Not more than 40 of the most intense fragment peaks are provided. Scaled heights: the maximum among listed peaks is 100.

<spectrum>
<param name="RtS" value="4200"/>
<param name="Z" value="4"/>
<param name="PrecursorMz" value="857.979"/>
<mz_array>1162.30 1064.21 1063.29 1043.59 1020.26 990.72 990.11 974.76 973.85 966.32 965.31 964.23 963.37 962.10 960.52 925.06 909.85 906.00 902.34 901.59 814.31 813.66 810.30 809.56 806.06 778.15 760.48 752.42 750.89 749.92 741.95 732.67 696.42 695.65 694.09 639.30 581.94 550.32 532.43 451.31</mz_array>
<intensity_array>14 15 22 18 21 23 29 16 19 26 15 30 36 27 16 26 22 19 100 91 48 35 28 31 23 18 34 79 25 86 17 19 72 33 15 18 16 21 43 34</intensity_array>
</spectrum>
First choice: (+304.21)-TISSSLAVVDLIDAIQP(+15.99)GC(+57.02)INYDLVK(+304.21) [35%]; alternatively other [65%]
Annotated peaks: 902.34 b15++, 749.92 y10++, 963.37 y14++, 451.31 y1, 809.56 b13++, 966.32 b16++, 1063.29 b8, 550.32 y2, 1020.26 y15++, 906.00 y13++, 778.15 y4, 1064.21 b8 isotope

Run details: The biological source of the sample is Rattus rattus. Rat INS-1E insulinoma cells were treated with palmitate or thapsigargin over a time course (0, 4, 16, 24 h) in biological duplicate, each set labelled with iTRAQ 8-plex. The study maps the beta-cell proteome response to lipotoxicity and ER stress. Recorded for this sample: material: INS-1E insulinoma cells; strain: INS-1E. The enzyme used for digestion was trypsin. Which instrument and fragmentation? LTQ Orbitrap Velos and CID. Fragment tolerance: 0.5 m/z.